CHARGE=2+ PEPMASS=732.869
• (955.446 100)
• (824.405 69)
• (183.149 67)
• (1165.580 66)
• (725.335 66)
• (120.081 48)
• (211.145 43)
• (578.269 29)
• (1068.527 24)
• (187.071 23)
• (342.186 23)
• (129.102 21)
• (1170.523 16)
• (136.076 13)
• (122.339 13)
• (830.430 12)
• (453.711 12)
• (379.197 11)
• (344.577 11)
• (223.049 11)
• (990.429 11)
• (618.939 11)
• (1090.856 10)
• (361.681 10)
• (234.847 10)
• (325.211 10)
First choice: EGLPLMVFANW[Dioxidation]R [85%]
Chemical formula: C67H101N17O18S
Monoisotopic mass: 1463.7231 Da
Cleavages seen: 7 of 11
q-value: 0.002
From protein: Acetyl-CoA carboxylase 1 (ACACA, Q13085)
Position in protein: 2036-2047
Species: Homo sapiens
Order taken from the database: E1-G2, A9-R12
Peak annotations: 578.269: y4+; 725.335: y5+; 824.405: y6+; 955.446: y7+; 1068.527: y8+; 1165.580: y9+; 187.071: b2+; 379.197: b4-H2O+; 183.149: internal LP-CO; 211.145: internal LP; 342.186: internal PLM; 120.081: Imm-F

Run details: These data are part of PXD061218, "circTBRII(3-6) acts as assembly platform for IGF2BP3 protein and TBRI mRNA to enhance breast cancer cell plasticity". Origin (species): Homo sapiens. Conditions of this sample: strain: MDA-MB-231; material: cell lysate; extract: RNA pull-down with biotinylated antisense probe, on-bead tryptic digest. The sample was digested using trypsin. The instrument in this experiment was Orbitrap Exploris 480; ions were fragmented by HCD.